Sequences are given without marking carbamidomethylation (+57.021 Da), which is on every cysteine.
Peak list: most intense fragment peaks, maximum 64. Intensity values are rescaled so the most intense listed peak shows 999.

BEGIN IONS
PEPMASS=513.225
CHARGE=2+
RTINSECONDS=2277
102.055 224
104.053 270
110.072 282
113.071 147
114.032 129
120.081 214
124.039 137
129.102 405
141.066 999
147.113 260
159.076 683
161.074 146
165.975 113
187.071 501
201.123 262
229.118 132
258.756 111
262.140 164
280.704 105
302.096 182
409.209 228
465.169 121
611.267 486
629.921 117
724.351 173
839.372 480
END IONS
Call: GEDLSDFDK (confidence 99%)
Mods: none | Formula: C43H64N10O19 | Calculated monoisotopic mass: 1024.4349 Da | Cleavages seen: 6 of 8 | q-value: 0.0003 | Source protein: Serine--tRNA ligase (serS, Q659K7) | Order taken from the database: G1-E2, S5-D6
Fragment matches: 102.055 is imm E, 120.081 is imm F, 129.102 is y1-H2O+, 147.113 is y1+, 159.076 is a2+, 187.071 is b2+, 201.123 is int(LS), 229.118 is int(DL), 262.140 is y2+, 302.096 is b3+, 409.209 is y3+, 611.267 is y5+, 724.351 is y6+, 839.372 is y7+

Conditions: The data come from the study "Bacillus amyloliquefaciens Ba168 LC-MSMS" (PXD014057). The sample comes from Bacillus amyloliquefaciens. Shotgun proteomic profiling of the secreted proteins of the biocontrol strain Bacillus amyloliquefaciens Ba168 to identify antimicrobial proteins active against apple blue mold (Penicillium expansum). A single culture supernatant protein sample was analysed; no comparative groups. Sample details: strain: Ba168 (CGMCC 6462); material: culture supernatant proteins; medium: inorganic nitrogen medium (glucose, ammonium sulfate); time: 72 h; extract: ammonium sulfate precipitate, tryptic digest. Enzymatic digestion was performed using trypsin. The instrument used was Q Exactive.